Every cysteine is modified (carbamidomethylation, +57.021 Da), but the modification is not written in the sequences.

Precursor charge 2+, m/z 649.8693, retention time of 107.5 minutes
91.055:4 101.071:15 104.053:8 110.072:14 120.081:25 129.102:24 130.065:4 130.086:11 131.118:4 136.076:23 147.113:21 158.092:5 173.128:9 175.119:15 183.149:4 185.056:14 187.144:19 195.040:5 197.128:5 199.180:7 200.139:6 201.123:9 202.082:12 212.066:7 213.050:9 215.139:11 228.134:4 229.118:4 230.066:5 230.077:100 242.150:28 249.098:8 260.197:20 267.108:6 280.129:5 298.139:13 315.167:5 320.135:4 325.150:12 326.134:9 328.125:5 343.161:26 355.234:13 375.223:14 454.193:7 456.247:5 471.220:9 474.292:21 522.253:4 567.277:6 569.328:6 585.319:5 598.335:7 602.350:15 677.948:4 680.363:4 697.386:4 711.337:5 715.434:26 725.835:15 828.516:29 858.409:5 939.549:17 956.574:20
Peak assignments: y1 +K at 147.113; y2 +L at 260.197; y3 +D at 375.223; y4 +V at 474.292; y5 +Q at 602.350; y6 +L at 715.434; y7 +L at 828.516; y8 +Q at 956.574; b2 +DN at 230.077; b3 +I at 343.161; b4 +Q at 471.220; b6 +LL at 697.386; y1-H2O at 129.102; y1-NH3 at 130.086; y5-NH3 at 585.319; y8-NH3 at 939.549; b2-H2O at 212.066; b2-NH3 at 213.050; b3-H2O at 325.150; b3-NH3 at 326.134; b4-NH3 at 454.193; b5-NH3 at 567.277; b6-NH3 at 680.363; a2 at 202.082; a3 at 315.167; int NI-CO at 200.139; int DL-CO at 201.123; int NI at 228.134; int DL at 229.118; int IQ at 242.150; int IQL at 355.234; int LQVD at 456.247; immonium Q at 101.071
Top candidate: DNIQLLQVDLK
Reliability: 99%
PTMs: none
Residues whose order the peaks leave open: D1-N2

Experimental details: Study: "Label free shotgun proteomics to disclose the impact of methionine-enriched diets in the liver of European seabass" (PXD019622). The sample derives from Dicentrarchus labrax. Experimental condition: material: liver; time: 85 days of feeding. Protein digestion was performed with trypsin. The measurements were made on Q Exactive.